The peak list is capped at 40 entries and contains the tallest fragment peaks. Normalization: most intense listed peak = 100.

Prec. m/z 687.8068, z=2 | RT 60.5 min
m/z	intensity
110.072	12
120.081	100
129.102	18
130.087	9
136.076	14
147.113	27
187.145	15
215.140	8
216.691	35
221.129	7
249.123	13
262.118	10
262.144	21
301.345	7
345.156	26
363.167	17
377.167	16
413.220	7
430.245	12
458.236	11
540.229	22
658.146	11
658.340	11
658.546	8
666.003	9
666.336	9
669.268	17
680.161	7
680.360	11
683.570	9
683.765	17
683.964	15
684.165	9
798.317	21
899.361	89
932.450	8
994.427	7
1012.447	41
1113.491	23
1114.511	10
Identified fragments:
m/z 147.113: y1 +K
m/z 262.144: y2 +D
m/z 377.167: y3 +D
m/z 540.229: y4 +Y
m/z 669.268: y5 +E
m/z 798.317: y6 +E
m/z 899.361: y7 +T
m/z 1012.447: y8 +L
m/z 262.118: b3 +GGF
m/z 363.167: b4 +T
m/z 129.102: y1-H2O
m/z 130.087: y1-NH3
m/z 994.427: y8-H2O
m/z 345.156: b4-H2O
m/z 458.236: b5-H2O
m/z 187.145: int(TL-CO)
m/z 215.140: int(TL)
m/z 221.129: int(FT-CO)
m/z 249.123: int(FT)
m/z 120.081: F immonium
m/z 136.076: Y immonium
Match: GGFTLTEEYDDK
Match probability: 99%
Chemical formula: C60H87N13O24 | Calculated monoisotopic mass: 1373.5987 Da | Bonds covered: 9 of 11 | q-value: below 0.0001 | Protein: J domain-containing protein (Slc8a1, Q8BXB3)

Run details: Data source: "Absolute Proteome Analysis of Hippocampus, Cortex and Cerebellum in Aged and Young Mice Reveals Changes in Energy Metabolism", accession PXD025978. This sample is of Mus musculus origin. Sample details: strain: C57BL/10J; extract: SDS lysate, MED FASP LysC and trypsin digest. Protease for the digest: trypsin. The measurements used Q Exactive HF as the mass spectrometer and HCD for fragmentation.